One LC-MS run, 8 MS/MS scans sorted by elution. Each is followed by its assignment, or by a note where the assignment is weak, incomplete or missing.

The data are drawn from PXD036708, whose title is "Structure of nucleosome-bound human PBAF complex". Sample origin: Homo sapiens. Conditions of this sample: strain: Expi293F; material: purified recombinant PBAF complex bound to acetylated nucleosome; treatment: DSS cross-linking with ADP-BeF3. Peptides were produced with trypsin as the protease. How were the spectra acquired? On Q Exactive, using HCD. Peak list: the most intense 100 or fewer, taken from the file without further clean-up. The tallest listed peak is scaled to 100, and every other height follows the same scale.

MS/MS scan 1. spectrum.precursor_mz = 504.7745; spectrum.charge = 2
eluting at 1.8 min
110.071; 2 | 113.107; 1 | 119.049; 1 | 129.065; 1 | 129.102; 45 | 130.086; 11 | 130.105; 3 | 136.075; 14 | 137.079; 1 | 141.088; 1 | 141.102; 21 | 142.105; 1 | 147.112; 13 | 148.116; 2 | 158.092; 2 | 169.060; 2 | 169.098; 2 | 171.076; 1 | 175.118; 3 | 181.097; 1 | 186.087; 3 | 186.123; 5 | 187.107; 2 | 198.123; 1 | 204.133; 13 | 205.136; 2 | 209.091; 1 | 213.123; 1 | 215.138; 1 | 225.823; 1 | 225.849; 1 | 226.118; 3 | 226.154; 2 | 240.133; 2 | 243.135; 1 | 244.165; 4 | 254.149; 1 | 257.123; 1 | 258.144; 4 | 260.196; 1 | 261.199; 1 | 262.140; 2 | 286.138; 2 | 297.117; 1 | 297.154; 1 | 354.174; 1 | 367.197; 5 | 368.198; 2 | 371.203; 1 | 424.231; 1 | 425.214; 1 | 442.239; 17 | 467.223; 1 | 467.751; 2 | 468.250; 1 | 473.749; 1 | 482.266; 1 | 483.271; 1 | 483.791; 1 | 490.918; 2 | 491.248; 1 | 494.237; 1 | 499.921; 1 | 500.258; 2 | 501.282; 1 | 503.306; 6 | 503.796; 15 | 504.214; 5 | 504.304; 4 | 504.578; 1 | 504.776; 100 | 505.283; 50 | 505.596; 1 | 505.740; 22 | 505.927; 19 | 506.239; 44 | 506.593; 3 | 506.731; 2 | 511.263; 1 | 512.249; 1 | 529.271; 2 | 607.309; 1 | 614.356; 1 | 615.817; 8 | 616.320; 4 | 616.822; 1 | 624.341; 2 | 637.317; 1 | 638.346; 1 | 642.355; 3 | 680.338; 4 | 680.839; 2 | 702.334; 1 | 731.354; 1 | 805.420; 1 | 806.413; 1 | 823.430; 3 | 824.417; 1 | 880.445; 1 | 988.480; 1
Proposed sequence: (+57.02)-KGQASLYGK
Estimated confidence: tentative
Competing matches: K(+57.02)GQASLYGK [doubtful]
The site of the modification is ambiguous.
Marked peaks, assuming the first: 129.102 y1-H2O | 130.086 y1-NH3 | 130.105 y1-H2O iso1 | 136.075 immonium Y | 137.079 immonium Y iso1 | 147.112 y1 | 148.116 y1 iso1 | 186.123 b1 | 187.107 y2-NH3 | 204.133 y2 | 205.136 y2 iso1 | 226.118 b2-NH3 | 257.123 internal GQA | 354.174 b3-NH3 | 367.197 y3 | 368.198 y3 iso1 | 371.203 b3 | 424.231 b4-H2O | 425.214 b4-NH3 | 442.239 b4 | 504.776 parent++ | 511.263 b5-H2O | 512.249 b5-NH3 | 529.271 b5 | 614.356 a6 | 624.341 b6-H2O | 638.346 y6 | 642.355 b6 | 805.420 b7 | 823.430 y8

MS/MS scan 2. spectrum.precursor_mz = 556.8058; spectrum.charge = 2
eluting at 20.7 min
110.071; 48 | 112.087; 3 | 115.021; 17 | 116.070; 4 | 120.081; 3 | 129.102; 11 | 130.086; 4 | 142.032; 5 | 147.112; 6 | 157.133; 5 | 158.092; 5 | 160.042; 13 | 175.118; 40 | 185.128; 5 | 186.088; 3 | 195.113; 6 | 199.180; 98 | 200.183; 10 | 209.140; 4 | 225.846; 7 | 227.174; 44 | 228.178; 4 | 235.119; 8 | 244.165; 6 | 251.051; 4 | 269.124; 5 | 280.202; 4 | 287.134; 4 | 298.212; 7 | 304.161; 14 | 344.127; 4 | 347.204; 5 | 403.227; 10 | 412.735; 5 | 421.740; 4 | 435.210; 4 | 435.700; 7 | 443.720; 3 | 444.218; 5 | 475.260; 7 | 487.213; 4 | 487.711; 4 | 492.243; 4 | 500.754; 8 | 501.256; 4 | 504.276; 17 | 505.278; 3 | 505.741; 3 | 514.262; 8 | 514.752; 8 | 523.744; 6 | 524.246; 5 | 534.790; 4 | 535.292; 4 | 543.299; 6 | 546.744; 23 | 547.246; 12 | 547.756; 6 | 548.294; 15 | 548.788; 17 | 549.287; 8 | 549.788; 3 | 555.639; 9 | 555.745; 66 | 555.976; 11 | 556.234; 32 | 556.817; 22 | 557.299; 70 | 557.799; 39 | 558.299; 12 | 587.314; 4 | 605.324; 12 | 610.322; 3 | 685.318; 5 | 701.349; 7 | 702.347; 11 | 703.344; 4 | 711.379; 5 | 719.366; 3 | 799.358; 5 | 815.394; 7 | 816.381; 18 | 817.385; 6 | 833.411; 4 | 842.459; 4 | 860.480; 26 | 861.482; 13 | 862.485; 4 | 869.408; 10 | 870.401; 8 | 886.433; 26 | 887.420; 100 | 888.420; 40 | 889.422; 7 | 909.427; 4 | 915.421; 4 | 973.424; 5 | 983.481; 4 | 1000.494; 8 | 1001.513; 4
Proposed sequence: no reliable match

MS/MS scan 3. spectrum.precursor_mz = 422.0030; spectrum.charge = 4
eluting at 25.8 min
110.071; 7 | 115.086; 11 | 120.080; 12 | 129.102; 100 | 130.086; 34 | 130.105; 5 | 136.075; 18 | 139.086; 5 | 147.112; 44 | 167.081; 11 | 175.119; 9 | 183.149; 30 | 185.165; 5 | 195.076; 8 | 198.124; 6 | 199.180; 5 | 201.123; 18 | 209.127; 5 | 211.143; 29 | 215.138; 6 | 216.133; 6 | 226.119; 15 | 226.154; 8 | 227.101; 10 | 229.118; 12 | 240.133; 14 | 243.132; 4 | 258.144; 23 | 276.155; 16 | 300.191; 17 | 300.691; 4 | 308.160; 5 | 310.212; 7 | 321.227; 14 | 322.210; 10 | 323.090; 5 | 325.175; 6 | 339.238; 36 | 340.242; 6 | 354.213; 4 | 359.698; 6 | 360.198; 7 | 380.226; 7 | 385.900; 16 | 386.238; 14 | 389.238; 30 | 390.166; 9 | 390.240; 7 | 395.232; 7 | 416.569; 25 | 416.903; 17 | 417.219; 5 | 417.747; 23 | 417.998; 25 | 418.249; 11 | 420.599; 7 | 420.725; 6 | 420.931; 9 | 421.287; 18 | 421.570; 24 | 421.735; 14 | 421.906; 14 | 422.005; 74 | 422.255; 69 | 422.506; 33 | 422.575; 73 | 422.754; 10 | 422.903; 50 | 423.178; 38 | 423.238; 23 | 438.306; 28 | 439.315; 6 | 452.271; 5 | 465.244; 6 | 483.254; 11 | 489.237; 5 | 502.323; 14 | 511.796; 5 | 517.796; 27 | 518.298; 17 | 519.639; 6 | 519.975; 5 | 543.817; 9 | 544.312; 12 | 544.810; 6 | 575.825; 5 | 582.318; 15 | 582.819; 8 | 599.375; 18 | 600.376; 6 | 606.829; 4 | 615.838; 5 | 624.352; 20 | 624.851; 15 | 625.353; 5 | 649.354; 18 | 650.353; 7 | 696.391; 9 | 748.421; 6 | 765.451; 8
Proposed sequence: KPIVPQKEPS(-18.01)PLLEK
Estimated confidence: fairly confident
Competing matches: none found
Mods: dehydration on S10
Formula: C79H133N19O21
Precursor mass error: -5.6 ppm
Intensity explained: 59%
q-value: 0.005
Organism: Homo sapiens
Marked peaks: 129.102 y1-H2O | 130.086 y1-NH3 | 130.105 y1-H2O iso1 | 139.086 internal PS(-18.01)-CO | 147.112 y1 | 167.081 internal PS(-18.01) | 198.124 internal PQ-CO | 209.127 b2-NH3 | 211.143 b4-NH3++ | 215.138 internal LE-CO | 226.119 internal PQ | 226.154 b2 | 227.101 internal EP | 243.132 internal LE | 258.144 y2-H2O | 276.155 y2 | 300.191 y5++ | 300.691 y5++ iso1 | 310.212 internal PIV | 321.227 b3-H2O | 322.210 b3-NH3 | 339.238 b3 | 340.242 b3 iso1 | 354.213 internal PQK | 389.238 y3 | 390.240 y3 iso1 | 395.232 b11+++ | 416.569 y11+++ | 416.903 y11+++ iso1 | 417.747 parent-NH3++++ | 417.998 parent-NH3++++ iso1 | 418.249 parent-NH3++++ iso2 | 422.005 parent++++ | 422.255 parent++++ iso1 | 422.506 parent++++ iso2 | 422.754 parent++++ iso3 | 438.306 b4 | 452.271 b8-NH3++ | 483.254 internal PQKE | 502.323 y4 | 511.796 y9++ | 519.639 y14+++ | 519.975 y14+++ iso1 | 543.817 b10++ | 575.825 y10++ | 599.375 y5 | 600.376 y5 iso1 | 615.838 y11-NH3++ | 624.352 y11++ | 624.851 y11++ iso1 | 625.353 y11++ iso2 | 748.421 y7-NH3 | 765.451 y7

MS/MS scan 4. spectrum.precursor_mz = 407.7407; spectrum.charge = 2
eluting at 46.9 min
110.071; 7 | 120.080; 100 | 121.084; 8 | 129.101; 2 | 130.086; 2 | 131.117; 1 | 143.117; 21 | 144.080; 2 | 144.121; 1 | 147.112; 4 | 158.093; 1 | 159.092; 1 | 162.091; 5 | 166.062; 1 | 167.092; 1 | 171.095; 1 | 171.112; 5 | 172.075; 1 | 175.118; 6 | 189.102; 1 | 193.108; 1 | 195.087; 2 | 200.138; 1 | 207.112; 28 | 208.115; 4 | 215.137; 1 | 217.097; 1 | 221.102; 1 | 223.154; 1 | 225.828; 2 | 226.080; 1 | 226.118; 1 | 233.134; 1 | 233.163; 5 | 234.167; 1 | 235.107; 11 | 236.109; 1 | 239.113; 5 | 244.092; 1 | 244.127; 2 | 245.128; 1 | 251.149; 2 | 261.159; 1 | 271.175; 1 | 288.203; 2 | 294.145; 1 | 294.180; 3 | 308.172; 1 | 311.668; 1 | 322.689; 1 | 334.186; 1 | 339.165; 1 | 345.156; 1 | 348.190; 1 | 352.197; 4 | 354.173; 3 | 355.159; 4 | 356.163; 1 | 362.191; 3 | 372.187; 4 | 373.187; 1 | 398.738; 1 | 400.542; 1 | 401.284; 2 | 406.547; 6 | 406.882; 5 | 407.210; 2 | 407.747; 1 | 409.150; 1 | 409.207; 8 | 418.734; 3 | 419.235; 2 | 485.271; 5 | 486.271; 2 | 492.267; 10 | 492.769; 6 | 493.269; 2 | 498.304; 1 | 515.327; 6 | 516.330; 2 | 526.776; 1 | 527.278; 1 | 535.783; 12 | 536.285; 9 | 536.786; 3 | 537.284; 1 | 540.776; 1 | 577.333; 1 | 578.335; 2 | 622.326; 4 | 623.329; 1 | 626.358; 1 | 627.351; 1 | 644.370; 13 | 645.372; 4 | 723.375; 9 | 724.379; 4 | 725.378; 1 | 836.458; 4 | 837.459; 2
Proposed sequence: GLENILR
Estimated confidence: fairly confident
Competing matches: none found
Mods: none
Formula: C35H63N11O11
Precursor mass error: -4.9 ppm
Intensity explained: 16%
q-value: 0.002
Termini: one end was not made by the enzyme
Marked peaks: 143.117 a2 | 144.121 a2 iso1 | 158.093 y1-NH3 | 171.112 b2 | 175.118 y1 | 271.175 y2-NH3 | 288.203 y2 | 322.689 y5++ | 398.738 parent-H2O++ | 401.284 y3 | 498.304 y4-NH3 | 515.327 y4 | 516.330 y4 iso1 | 527.278 b5 | 626.358 y5-H2O | 644.370 y5 | 645.372 y5 iso1

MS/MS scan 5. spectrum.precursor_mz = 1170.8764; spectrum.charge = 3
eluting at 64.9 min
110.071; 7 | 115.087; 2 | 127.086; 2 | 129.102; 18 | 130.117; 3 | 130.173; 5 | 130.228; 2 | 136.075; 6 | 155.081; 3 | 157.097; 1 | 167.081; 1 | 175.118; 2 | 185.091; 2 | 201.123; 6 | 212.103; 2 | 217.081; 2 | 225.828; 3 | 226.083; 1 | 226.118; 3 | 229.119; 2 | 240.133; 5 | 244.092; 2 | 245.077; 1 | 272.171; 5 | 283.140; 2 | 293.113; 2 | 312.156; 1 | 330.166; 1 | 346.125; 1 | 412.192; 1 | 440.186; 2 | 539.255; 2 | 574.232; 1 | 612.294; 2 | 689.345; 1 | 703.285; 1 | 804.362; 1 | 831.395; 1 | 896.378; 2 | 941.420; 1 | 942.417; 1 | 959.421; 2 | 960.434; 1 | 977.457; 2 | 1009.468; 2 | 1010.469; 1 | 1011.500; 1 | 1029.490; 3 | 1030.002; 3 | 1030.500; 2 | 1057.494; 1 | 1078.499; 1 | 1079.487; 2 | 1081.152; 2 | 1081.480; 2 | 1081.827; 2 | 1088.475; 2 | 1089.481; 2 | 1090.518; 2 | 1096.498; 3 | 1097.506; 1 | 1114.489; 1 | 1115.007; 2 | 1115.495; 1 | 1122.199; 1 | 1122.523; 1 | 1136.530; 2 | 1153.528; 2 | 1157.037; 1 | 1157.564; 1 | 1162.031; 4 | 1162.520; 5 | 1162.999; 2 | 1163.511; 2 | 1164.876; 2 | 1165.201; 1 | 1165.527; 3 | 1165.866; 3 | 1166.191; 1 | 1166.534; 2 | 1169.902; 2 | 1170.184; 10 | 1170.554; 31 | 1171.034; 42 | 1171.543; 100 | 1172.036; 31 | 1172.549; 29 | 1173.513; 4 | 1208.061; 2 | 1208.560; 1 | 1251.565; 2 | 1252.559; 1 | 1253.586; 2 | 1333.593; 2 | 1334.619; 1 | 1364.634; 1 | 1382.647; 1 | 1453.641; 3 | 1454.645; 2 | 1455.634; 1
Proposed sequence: TSNHVGNGEISPMEPQGTLDITQQDTAKGDQLE
Estimated confidence: fairly confident
Competing matches: none found
Mods: none
Formula: C144H232N42O58S
Precursor mass error: -4.1 ppm
Intensity explained: 11%
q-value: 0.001
Organism: Homo sapiens
Termini: one end was not made by the enzyme
Marked peaks: 110.071 immonium H | 283.140 internal PQG | 312.156 internal EIS-H2O | 330.166 internal EIS | 412.192 a4 | 440.186 b4 | 539.255 b5 | 612.294 internal PQGTLD | 689.345 y6 | 896.378 b9 | 959.421 y9-NH3 | 1009.468 b10 | 1010.469 b10 iso1 | 1029.490 y19++ | 1078.499 b11-H2O | 1079.487 b11-NH3 | 1096.498 b11 | 1097.506 b11 iso1 | 1208.061 y22++ | 1208.560 y22++ iso1 | 1251.565 y23++ | 1453.641 b14 | 1454.645 b14 iso1

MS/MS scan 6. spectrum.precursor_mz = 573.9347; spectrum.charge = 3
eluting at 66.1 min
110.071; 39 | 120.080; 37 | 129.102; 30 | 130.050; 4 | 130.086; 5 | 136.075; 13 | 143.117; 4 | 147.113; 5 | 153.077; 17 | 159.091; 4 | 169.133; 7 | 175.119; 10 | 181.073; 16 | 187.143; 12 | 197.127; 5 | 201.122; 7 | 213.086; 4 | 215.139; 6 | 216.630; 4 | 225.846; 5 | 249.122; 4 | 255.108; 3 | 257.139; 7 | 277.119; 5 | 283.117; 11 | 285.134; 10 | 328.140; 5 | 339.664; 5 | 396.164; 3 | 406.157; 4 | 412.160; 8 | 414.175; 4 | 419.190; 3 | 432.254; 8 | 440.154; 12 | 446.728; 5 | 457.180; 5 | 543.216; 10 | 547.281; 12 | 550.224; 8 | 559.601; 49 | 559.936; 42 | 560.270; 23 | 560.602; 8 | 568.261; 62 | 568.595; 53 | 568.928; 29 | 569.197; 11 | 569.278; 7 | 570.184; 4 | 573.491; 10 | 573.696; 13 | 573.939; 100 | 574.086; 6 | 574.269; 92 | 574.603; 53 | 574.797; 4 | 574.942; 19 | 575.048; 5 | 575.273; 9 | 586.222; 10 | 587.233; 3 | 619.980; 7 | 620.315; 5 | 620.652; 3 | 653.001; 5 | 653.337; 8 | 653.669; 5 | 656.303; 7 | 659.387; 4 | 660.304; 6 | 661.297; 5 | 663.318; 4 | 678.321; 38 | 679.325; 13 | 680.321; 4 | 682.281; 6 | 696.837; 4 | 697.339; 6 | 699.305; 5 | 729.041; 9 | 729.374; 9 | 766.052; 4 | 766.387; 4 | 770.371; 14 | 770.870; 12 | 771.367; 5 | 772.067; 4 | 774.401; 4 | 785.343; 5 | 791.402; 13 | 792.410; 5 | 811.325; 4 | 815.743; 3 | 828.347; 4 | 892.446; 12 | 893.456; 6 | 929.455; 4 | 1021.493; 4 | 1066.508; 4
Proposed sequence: (+43.01)-HFEELETIMDREK
Estimated confidence: fairly confident
Competing matches: none found
Mods: carbamylation on the N-terminus
Formula: C73H114N20O26S
Precursor mass error: -6.5 ppm
Intensity explained: 64%
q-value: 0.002
Organism: Homo sapiens
Marked peaks: 110.071 immonium H | 120.080 immonium F | 129.102 y1-H2O | 130.086 y1-NH3 | 147.113 y1 | 153.077 a1 | 181.073 b1 | 187.143 internal TI-CO | 197.127 internal TI-H2O | 215.139 internal TI | 216.630 y3++ | 249.122 internal FE-CO | 277.119 internal FE | 328.140 b2 | 339.664 y5++ | 406.157 internal FEE | 432.254 y3 | 446.728 y7++ | 457.180 b3 | 547.281 y4 | 568.261 parent-NH3+++ | 568.595 parent-NH3+++ iso1 | 568.928 parent-NH3+++ iso2 | 573.939 parent+++ | 574.269 parent+++ iso1 | 574.603 parent+++ iso2 | 574.942 parent+++ iso3 | 586.222 b4 | 660.304 y5-H2O | 661.297 y5-NH3 | 678.321 y5 | 679.325 y5 iso1 | 696.837 y11++ | 697.339 y11++ iso1 | 699.305 b5 | 770.371 y12++ | 770.870 y12++ iso1 | 771.367 y12++ iso2 | 791.402 y6 | 792.410 y6 iso1 | 828.347 b6 | 892.446 y7 | 893.456 y7 iso1 | 1021.493 y8

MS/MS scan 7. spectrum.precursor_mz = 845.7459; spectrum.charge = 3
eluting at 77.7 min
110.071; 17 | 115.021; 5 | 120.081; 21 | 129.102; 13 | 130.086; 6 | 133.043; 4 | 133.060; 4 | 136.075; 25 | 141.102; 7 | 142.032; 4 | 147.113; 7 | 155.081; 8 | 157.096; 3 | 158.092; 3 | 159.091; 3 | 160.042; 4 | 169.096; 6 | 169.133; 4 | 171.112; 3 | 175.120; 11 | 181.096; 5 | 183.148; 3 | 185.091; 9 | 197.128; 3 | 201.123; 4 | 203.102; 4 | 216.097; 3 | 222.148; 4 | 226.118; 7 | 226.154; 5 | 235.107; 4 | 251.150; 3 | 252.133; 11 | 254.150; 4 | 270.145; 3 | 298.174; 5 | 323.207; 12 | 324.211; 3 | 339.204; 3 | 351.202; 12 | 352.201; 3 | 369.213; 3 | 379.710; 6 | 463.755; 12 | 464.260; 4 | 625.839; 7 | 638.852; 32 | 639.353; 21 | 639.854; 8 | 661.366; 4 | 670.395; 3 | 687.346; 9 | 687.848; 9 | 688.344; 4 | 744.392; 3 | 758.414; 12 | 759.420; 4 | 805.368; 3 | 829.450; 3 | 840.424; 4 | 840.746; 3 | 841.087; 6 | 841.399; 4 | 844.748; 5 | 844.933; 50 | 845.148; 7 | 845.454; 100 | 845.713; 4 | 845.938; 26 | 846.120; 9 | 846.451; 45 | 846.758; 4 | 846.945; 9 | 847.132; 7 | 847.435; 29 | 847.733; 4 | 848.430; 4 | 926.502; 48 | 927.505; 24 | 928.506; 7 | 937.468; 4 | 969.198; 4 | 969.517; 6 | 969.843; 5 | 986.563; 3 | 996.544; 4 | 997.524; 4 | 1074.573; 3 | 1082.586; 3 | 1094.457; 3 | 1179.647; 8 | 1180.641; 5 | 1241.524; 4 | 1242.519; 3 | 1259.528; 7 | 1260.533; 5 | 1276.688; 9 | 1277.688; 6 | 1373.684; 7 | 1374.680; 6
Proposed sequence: YC(+57.02)SGAQGSTLSFPPGVPAPTAVSQR
Estimated confidence: fairly confident
Competing matches: none found
Mods: carbamidomethylation on C2
Formula: C110H171N31O36S
Precursor mass error: -2.6 ppm
Intensity explained: 37%
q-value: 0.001
Organism: Homo sapiens
Marked peaks: 120.081 immonium F | 133.043 immonium C(cam) | 136.075 immonium Y | 158.092 y1-NH3 | 175.120 y1 | 216.097 internal SGA | 252.133 internal PPG | 254.150 internal PGV | 270.145 internal APT | 351.202 internal PPGV | 369.213 internal PTAV | 379.710 y7++ | 463.755 y9++ | 464.260 y9++ iso1 | 638.852 y13++ | 639.353 y13++ iso1 | 639.854 y13++ iso2 | 661.366 y6 | 758.414 y7 | 759.420 y7 iso1 | 829.450 y8 | 926.502 y9 | 927.505 y9 iso1 | 928.506 y9 iso2 | 1082.586 y11 | 1094.457 b11-H2O | 1179.647 y12 | 1180.641 y12 iso1 | 1241.524 b12-H2O | 1242.519 b12-H2O iso1 | 1259.528 b12 | 1260.533 b12 iso1 | 1276.688 y13 | 1277.688 y13 iso1

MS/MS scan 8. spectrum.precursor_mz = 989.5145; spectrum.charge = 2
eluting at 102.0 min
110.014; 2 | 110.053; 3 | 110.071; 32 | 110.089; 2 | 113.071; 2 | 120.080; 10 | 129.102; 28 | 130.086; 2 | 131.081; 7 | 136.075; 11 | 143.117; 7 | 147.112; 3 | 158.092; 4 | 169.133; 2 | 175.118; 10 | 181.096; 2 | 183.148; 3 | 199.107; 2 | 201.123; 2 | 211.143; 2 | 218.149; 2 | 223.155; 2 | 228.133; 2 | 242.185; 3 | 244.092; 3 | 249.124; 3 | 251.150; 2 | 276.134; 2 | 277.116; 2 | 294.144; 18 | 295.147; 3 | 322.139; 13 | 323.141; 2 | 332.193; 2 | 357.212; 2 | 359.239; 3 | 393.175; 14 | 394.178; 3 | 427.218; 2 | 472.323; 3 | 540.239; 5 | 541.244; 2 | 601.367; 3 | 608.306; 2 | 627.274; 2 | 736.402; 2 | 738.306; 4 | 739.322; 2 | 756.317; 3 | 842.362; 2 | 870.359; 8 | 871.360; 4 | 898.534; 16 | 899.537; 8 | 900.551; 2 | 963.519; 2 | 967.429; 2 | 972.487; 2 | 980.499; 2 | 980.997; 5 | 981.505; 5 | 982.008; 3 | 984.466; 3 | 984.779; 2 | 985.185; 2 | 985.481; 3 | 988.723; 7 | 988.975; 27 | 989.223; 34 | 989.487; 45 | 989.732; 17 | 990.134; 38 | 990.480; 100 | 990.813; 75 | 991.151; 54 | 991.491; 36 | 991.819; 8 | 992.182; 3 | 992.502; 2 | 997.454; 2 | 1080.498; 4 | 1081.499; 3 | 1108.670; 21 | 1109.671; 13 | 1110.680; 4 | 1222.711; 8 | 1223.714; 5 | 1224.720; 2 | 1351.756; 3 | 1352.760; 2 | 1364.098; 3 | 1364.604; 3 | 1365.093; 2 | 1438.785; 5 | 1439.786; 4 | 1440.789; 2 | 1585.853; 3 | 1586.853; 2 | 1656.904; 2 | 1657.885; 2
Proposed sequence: (+57.02)-TYAFSENPLPTVEIAIR
Estimated confidence: leaning
Competing matches: none found
Marked peaks: 120.080 immonium F | 131.081 a1 | 136.075 immonium Y | 158.092 y1-NH3 | 175.118 y1 | 181.096 internal PT-H2O | 183.148 internal PL-CO | 199.107 internal PT | 201.123 internal TV | 211.143 internal PL | 244.092 internal EN | 294.144 a2 | 295.147 a2 iso1 | 322.139 b2 | 323.141 b2 iso1 | 359.239 y3 | 393.175 b3 | 394.178 b3 iso1 | 427.218 internal PTVE | 472.323 y4 | 540.239 b4 | 541.244 b4 iso1 | 601.367 y5 | 627.274 b5 | 738.306 b6-H2O | 756.317 b6 | 842.362 a7 | 870.359 b7 | 871.360 b7 iso1 | 898.534 y8 | 899.537 y8 iso1 | 980.997 parent-NH3++ | 981.505 parent-NH3++ iso1 | 982.008 parent-NH3++ iso2 | 1080.498 b9 | 1081.499 b9 iso1 | 1108.670 y10 | 1109.671 y10 iso1 | 1110.680 y10 iso2 | 1222.711 y11 | 1223.714 y11 iso1 | 1224.720 y11 iso2 | 1351.756 y12 | 1352.760 y12 iso1 | 1438.785 y13 | 1439.786 y13 iso1 | 1440.789 y13 iso2 | 1585.853 y14 | 1586.853 y14 iso1 | 1656.904 y15